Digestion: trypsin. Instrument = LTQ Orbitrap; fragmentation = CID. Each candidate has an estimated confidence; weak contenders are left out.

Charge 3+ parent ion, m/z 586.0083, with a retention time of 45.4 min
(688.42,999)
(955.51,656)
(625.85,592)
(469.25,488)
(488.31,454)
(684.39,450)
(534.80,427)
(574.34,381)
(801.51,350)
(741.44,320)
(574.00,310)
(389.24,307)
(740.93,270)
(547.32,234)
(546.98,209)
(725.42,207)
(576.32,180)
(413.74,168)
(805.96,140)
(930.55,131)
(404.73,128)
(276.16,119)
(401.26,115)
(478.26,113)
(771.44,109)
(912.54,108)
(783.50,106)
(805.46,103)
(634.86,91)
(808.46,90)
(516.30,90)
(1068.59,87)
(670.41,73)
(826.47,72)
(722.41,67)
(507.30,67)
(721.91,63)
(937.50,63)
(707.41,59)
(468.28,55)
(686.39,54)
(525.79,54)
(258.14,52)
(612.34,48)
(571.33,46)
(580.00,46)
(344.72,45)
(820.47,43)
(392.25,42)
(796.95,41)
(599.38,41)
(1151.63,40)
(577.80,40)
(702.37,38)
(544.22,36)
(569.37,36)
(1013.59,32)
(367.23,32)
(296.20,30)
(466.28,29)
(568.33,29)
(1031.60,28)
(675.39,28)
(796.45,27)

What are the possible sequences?
VPVATGSLTELTVVLEK (fairly high, 95%)

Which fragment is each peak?
258.14 y(2)-H2O
276.16 y(2)
296.20 b(3)
344.72 y(6)(2+)
367.23 b(4)
389.24 y(3)
392.25 y(7)-H2O(2+)
401.26 y(7)(2+)
468.28 b(5)
488.31 y(4)
507.30 b(6)-H2O
516.30 y(9)(2+)
569.37 y(5)-H2O
580.00 precursor-H2O(3+)
612.34 b(7)
670.41 y(6)-H2O
686.39 y(13)-H2O(2+)
688.42 y(6)
707.41 b(8)-H2O
721.91 y(14)-H2O(2+)
722.41 y(14)-H2O(2+) isotope
725.42 b(8)
771.44 y(15)-H2O(2+)
783.50 y(7)-H2O
801.51 y(7)
808.46 b(9)-H2O
826.47 b(9)
912.54 y(8)-H2O
930.55 y(8)
937.50 b(10)-H2O
955.51 b(10)
1013.59 y(9)-H2O
1031.60 y(9)
1068.59 b(11)
1151.63 b(12)-H2O

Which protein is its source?
Glyceraldehyde-3-phosphate dehydrogenase (gapA, P0A038), residues 235 to 251 (other genes whose proteins hold it: 8).

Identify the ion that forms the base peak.
At m/z 688.42: y(6), corresponding to the last 6 residues (TVVLEK), charge 1+.

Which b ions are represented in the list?
b3, b4, b5, b7, b8, b9, b10 and b11.

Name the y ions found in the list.
y2, y3, y4, y6, y7, y8 and y9.